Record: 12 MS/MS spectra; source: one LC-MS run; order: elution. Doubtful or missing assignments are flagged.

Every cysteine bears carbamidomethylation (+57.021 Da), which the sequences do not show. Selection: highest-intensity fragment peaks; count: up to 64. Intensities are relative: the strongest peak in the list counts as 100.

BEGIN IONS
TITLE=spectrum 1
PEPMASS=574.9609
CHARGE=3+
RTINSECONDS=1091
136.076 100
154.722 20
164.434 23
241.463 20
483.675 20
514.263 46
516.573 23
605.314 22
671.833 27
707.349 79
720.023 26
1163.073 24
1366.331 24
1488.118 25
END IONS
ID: RLEN(deam)EREELTAAYK
Certainty: 60%
Could also be: none
Ions assigned:
ion	m/z
immonium Y	136.08
b4	514.26
y10(2+)	605.31
b11(2+)	671.83
b12(2+)	707.35

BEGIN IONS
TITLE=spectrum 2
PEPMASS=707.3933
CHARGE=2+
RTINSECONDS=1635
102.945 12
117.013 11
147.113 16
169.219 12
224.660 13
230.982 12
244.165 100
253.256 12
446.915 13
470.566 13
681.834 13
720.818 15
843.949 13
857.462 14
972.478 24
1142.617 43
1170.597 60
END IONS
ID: IVMELRN(deam)DVVPK
Certainty: 30%
Could also be: none
Ions assigned:
ion	m/z
y1	147.11
y2	244.17
b7	857.46
b8	972.48
a10	1142.62
b10	1170.60

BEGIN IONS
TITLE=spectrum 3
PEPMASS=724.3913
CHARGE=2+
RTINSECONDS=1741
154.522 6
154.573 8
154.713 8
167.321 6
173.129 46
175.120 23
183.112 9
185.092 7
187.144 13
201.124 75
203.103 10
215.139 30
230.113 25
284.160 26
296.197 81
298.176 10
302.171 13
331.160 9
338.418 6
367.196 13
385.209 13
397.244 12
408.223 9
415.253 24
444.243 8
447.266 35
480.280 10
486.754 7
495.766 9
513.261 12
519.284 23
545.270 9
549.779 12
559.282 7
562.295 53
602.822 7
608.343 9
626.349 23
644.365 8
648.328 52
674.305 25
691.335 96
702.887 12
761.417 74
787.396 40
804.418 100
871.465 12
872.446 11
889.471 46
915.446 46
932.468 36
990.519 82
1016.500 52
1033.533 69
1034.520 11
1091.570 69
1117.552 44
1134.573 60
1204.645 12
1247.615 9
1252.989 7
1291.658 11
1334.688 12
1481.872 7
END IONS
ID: ISLTTQLEDTK(carb)R
Certainty: 90%
Could also be: none
Monoisotopic mass: 1446.7678 Da
Error: +0.2 ppm
Protein match: Myosin heavy chain, muscle (ANN_16030, A0ABQ8SHU0)
Ions assigned:
ion	m/z
a2	173.13
y1	175.12
b2-18	183.11
internal TT-18	185.09
internal LT-28	187.14
b2	201.12
internal TT	203.10
internal LT	215.14
internal TQ	230.11
internal SLT-18	284.16
b3-18	296.20
internal SLT	302.17
internal TTQ	331.16
b4-18	397.24
b4	415.25
internal LTTQ	444.24
y3	447.27
y4-17	545.27
y9-17(2+)	559.28
y4	562.30
b6-18	626.35
b6	644.37
y5-17	674.31
y5	691.34
y6-17	787.40
y6	804.42
y7-17	915.45
y7	932.47
y8-17	1016.50
y8	1033.53
y9-17	1117.55
y9	1134.57
y11	1334.69

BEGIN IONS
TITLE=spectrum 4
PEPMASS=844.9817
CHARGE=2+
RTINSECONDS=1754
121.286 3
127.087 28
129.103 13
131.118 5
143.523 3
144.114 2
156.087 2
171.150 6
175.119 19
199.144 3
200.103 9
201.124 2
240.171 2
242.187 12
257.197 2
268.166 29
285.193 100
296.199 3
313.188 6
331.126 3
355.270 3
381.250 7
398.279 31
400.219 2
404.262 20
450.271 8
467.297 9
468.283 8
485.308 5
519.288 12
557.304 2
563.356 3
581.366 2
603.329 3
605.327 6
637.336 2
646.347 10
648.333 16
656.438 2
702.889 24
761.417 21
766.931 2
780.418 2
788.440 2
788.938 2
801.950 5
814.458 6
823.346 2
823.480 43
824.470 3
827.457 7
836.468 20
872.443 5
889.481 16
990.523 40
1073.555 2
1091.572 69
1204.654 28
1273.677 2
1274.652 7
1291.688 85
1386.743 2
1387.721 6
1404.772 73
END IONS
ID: LK(carb)ISLTTQLEDTKR
Certainty: 90%
Could also be: none
Monoisotopic mass: 1687.9468 Da
Error: +1.2 ppm
Protein match: Myosin heavy chain, muscle (ANN_16030, A0ABQ8SHU0)
Ions assigned:
ion	m/z
y1	175.12
internal IS	201.12
a2	257.20
b2-17	268.17
b2	285.19
b3-17	381.25
b3	398.28
y3	404.26
b4-18	467.30
b4-17	468.28
b4	485.31
y4	519.29
b5-17	581.37
y11-18(2+)	637.34
y11(2+)	646.35
y5	648.33
y12(2+)	702.89
y6	761.42
y13(2+)	788.44
y13(2+) 13C	788.94
prec-17(2+)	836.47
y7-17	872.44
y7	889.48
y8	990.52
y9-18	1073.56
y9	1091.57
y10	1204.65
y11-18	1273.68
y11-17	1274.65
y11	1291.69
b12	1386.74
y12	1404.77

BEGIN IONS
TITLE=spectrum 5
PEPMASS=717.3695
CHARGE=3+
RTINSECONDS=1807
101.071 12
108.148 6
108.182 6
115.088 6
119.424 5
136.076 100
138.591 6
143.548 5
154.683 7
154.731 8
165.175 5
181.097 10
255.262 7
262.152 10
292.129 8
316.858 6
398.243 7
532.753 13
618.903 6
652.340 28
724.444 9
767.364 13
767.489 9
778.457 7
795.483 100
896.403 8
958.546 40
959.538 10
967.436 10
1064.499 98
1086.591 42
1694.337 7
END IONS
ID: K(carb)VRPSLAYQPAEDYLNSR
Certainty: 85%
Could also be: (carb)-KVRPSLAYQPAEDYLNSR (5%)
Monoisotopic mass: 2149.0916 Da
Error: -2.3 ppm
Protein match: Uncharacterized protein (ANN_23811, A0ABQ8SMK3)
Ions assigned (best match):
ion	m/z
immonium Q	101.07
immonium Y	136.08
y2	262.15
internal YQ	292.13
b7(2+)	398.24
y9(2+)	532.75
y5	652.34
b6	724.44
y6	767.36
a7	767.49
b7-17	778.46
b7	795.48
y7	896.40
b8	958.55
y8	967.44
y9	1064.50
b9	1086.59

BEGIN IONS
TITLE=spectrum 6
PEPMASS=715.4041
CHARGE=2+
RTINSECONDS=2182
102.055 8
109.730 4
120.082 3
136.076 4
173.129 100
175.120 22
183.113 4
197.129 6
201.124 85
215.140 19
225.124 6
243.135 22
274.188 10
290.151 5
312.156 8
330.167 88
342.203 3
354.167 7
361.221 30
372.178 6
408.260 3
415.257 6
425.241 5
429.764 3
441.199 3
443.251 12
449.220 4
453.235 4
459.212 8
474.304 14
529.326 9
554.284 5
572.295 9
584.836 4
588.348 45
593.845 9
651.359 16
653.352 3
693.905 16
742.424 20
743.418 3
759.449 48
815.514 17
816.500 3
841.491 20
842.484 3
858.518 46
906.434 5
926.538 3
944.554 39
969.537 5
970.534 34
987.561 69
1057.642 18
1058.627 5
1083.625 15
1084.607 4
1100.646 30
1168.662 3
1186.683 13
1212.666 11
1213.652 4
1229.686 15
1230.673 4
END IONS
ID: SLEIEVK(carb)NLSVR
Certainty: 90%
Could also be: none
Monoisotopic mass: 1428.7936 Da
Error: +0.0 ppm
Ions assigned:
ion	m/z
immonium E	102.06
a2	173.13
y1	175.12
b2-18	183.11
b2	201.12
internal LE-28	215.14
internal LE-18	225.12
internal LE	243.14
y2	274.19
b3-18	312.16
b3	330.17
internal IEV	342.20
internal EIE-18	354.17
y3	361.22
internal EIE	372.18
a4	415.26
b4-18	425.24
y7(2+)	429.76
b4	443.25
y4	474.30
b5-18	554.28
b5	572.30
y5	588.35
b6-18	653.35
y6-17	742.42
y6	759.45
y7-17	841.49
y7	858.52
y8-17	970.53
y8	987.56
y9-17	1083.63
y9	1100.65
y10-17	1212.67
y10	1229.69

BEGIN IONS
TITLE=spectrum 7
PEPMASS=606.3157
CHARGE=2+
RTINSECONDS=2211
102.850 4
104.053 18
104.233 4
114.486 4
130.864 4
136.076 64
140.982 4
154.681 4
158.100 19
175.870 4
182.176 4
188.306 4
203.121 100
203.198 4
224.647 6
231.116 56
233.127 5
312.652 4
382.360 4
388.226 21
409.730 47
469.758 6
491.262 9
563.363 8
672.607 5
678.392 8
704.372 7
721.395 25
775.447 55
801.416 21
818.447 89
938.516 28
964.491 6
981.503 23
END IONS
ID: MVYPDFK(carb)LR
Certainty: 25%
Could also be: none
Ions assigned:
ion	m/z
immonium M	104.05
immonium Y	136.08
a2	203.12
b2	231.12
y6(2+)	409.73
y7(2+)	491.26
y5-17	704.37
y5	721.40
y6-17	801.42
y6	818.45
y7-17	964.49
y7	981.50

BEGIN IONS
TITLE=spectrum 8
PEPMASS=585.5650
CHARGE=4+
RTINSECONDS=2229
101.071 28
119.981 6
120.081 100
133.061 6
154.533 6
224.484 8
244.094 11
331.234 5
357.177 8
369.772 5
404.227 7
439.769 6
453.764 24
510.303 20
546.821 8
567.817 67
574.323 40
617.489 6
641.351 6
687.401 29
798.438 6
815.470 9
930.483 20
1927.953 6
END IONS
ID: KK(carb)HQEIVIDFQDQIDQLAK
Certainty: 65%
Could also be: K(carb)KHQEIVIDFQDQIDQLAK (15%); (carb)-KKHQEIVIDFQDQIDQLAK (5%)
Protein match: Paramyosin (A0A2P0XJ16)
Ions assigned (best match):
ion	m/z
immonium Q	101.07
immonium F	120.08
internal QD	244.09
y3	331.23
internal DQI	357.18
b6(2+)	404.23
b7(2+)	453.76
b8(2+)	510.30
b9(2+)	567.82
y5	574.32
b10(2+)	641.35
y6	687.40
y7-17	798.44
y7	815.47
y8	930.48

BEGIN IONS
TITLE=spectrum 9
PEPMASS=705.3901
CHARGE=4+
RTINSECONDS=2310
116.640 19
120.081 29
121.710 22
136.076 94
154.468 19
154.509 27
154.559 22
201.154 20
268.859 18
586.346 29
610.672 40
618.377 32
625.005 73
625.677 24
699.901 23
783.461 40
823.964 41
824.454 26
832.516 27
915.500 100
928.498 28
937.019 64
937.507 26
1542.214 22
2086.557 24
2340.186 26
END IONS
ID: VKLEIAEYPEFTK(carb)RPEETIILTR
Certainty: 30%
Could also be: none
Ions assigned:
ion	m/z
immonium F	120.08
immonium Y	136.08
y15(3+)	625.01
y11(2+)	699.90
b7	783.46
y13(2+)	823.96
b8-18	928.50
y15(2+)	937.02

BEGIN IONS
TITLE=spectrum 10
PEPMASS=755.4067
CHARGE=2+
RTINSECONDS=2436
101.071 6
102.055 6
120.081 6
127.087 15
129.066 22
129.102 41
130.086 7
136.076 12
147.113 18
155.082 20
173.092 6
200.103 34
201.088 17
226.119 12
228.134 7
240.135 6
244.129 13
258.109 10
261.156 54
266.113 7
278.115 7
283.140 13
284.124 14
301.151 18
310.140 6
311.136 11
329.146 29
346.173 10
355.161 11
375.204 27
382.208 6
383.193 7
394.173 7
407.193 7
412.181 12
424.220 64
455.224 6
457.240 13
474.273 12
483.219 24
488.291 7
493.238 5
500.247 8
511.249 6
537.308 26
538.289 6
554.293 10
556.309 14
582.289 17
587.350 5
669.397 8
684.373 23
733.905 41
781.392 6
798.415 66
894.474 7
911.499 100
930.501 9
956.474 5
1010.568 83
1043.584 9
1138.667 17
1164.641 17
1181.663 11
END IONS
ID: AGAEK(carb)VINFLYNK
Certainty: 90%
Could also be: none
Monoisotopic mass: 1508.7987 Da
Error: +0.1 ppm
Protein match: p10 (O17447)
Ions assigned:
ion	m/z
a2	101.07
immonium E	102.06
immonium F	120.08
b2	129.07
y1-18	129.10
y1-17	130.09
immonium Y	136.08
y1	147.11
internal AE-28	173.09
b3	200.10
internal AE	201.09
internal IN	228.13
y2-17	244.13
internal GAE	258.11
y2	261.16
internal YN	278.12
a4	301.15
b4-18	311.14
b4	329.15
internal INF	375.20
y3-17	407.19
y3	424.22
internal VINF	474.27
b5-17	483.22
internal INFL	488.29
b5	500.25
y4	537.31
b6-17	582.29
y5	684.37
y6-17	781.39
y6	798.42
y7-17	894.47
y7	911.50
y8	1010.57
y9-17	1164.64
y9	1181.66

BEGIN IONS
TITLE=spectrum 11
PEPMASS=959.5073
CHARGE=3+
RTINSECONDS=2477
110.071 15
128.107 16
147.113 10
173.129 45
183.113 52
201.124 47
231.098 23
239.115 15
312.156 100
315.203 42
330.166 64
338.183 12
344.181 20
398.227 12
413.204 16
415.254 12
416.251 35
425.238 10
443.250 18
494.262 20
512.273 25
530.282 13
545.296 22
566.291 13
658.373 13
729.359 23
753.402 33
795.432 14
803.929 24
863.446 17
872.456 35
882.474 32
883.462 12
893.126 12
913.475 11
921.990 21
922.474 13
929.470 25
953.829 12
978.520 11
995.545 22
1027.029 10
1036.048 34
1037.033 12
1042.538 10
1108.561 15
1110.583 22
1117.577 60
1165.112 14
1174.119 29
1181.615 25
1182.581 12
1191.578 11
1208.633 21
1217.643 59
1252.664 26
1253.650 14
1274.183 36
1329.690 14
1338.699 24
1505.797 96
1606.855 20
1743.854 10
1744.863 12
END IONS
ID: VTELSLYDIVHTPGVAADLSHIETPAK
Certainty: 99%
Could also be: none
Monoisotopic mass: 2875.4967 Da
Error: +1.2 ppm
Specificity: one end was not made by the enzyme
Ions assigned:
ion	m/z
immonium H	110.07
y1	147.11
a2	173.13
b2-18	183.11
b2	201.12
internal TE	231.10
internal HT	239.12
b3-18	312.16
y3	315.20
b3	330.17
internal VHT	338.18
internal TEL	344.18
y7(2+)	398.23
a4	415.25
y4	416.25
b4-18	425.24
b4	443.25
b5-18	512.27
b5	530.28
y5	545.30
y6	658.37
y15(2+)	753.40
y7	795.43
y16(2+)	803.93
y17-18(2+)	863.45
y17(2+)	872.46
y8	882.47
y18-17(2+)	913.48
y18(2+)	921.99
prec-17(3+)	953.83
y19(2+)	978.52
y9	995.55
y20-18(2+)	1027.03
y20(2+)	1036.05
y21-18(2+)	1108.56
y10	1110.58
y21(2+)	1117.58
y22-18(2+)	1165.11
y22(2+)	1174.12
y11	1181.62
y23-18(2+)	1208.63
y23(2+)	1217.64
y12	1252.66
y24(2+)	1274.18
y25-18(2+)	1329.69
y25(2+)	1338.70
y15	1505.80
y16	1606.86

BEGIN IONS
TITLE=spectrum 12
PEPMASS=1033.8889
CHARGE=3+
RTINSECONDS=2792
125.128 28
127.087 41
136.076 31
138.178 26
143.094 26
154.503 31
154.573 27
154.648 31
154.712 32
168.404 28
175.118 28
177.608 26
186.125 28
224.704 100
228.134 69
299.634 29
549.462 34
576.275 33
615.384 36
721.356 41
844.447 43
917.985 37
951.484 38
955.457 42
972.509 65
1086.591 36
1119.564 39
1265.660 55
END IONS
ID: INLFEILGEHVPPEVVNNLQAQVDQVGK
Certainty: 60%
Could also be: none
Ions assigned:
ion	m/z
y2-18	186.13
b2	228.13
y8	844.45
y17(2+)	917.99
y9	972.51

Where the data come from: Derived from Periplaneta americana. Proteome of brain tissue from American cockroaches killed by exposure to a commercial pesticide (Laxman Rekha) was profiled to identify proteins expressed under pesticide stress. A single pooled brain lysate from treated insects was analysed. Sample conditions: material: brain tissue; treatment: commercial pesticide (Laxman Rekha). Protein cleavage by trypsin. Mass spectrometer Q Exactive, fragmentation HCD.